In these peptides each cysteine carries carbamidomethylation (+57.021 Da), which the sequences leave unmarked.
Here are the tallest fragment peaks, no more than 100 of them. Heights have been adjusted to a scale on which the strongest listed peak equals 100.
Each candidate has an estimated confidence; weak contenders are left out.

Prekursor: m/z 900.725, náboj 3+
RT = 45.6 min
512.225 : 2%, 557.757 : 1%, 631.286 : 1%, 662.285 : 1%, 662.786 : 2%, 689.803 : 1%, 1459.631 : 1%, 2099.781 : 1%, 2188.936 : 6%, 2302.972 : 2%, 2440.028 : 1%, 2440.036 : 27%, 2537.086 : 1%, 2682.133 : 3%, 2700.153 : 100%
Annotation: 2700.153 -> p; 2440.036 -> y(21); 2188.936 -> y(19); 2302.972 -> y(20); 512.225 -> b(4); 662.786 -> y(11)++ M+1; 662.285 -> y(11)++; 2537.086 -> y(22)
Match: YPHNPNMTPSTHPNADLESDFCR 60%
Measured neutral mass: 2699.153 Da

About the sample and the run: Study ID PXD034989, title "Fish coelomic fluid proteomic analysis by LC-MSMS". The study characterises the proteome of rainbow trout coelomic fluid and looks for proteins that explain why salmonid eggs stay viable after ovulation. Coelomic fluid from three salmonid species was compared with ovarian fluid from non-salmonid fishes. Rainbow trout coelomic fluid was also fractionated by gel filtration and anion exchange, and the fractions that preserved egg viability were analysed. Proteolytic enzyme: trypsin. Mass spectrometer: timsTOF Pro.